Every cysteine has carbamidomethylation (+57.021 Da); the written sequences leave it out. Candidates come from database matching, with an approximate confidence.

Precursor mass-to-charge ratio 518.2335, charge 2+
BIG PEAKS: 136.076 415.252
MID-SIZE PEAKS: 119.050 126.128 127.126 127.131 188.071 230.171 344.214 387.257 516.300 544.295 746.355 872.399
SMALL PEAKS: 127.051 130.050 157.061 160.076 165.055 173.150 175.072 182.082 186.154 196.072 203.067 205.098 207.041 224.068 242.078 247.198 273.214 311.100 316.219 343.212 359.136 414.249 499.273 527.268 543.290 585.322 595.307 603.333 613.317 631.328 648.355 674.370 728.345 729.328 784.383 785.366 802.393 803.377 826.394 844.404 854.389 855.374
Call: none found

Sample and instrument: This one is from Mus musculus.